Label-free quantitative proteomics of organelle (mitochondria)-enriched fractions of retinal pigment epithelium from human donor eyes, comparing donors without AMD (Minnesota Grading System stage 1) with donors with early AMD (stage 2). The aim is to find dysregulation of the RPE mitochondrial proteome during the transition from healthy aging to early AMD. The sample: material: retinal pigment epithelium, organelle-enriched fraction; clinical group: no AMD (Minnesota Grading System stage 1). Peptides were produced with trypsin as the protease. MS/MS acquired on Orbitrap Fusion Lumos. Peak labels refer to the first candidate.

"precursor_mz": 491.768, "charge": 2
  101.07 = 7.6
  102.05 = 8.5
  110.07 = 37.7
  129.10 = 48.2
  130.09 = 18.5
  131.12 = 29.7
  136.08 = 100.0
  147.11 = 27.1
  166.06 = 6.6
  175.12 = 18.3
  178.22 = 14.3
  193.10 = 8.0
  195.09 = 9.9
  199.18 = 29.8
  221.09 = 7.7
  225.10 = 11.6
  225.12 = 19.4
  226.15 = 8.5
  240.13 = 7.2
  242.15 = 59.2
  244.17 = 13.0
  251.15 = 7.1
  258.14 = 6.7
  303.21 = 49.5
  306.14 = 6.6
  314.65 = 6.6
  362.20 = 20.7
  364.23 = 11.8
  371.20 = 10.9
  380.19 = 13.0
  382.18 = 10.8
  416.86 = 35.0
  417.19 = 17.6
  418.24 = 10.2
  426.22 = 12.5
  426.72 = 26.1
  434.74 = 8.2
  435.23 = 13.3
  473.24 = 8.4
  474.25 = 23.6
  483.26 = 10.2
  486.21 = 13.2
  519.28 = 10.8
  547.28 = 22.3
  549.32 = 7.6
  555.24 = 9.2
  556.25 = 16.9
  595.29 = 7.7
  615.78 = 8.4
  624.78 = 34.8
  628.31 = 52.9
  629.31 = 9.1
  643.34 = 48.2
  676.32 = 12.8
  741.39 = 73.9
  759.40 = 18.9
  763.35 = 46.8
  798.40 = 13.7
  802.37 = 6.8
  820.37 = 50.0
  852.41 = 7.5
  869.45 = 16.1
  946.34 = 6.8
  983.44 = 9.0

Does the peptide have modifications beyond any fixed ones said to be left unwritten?
No, none to report.

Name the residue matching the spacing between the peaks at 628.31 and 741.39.
Gap 113.08: leucine or isoleucine (L/I), residue mass 113.08.

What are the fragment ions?
147.11 y1+ +K; 362.20 y3+ +SQ; 628.31 y5+ +HE; 314.65 y5++; 741.39 y6+ +L; 371.20 y6++; 869.45 y7+ +Q; 435.23 y7++; 242.15 b2+ +LQ; 129.10 y1-H2O+; 130.09 y1-NH3+; 258.14 y2-NH3+; 473.24 y4-H2O+; 306.14 y5-NH3++; 852.41 y7-NH3+; 426.22 y7-H2O++; 426.72 y7-NH3++; 225.12 b2-NH3+; 483.26 p-NH3++; 380.19 int(LHE); 101.07 imm Q; 102.05 imm E; 110.07 imm H

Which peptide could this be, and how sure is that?
1) LQLHESQK [98%]

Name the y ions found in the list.
y1, y3, y5, y6 and y7.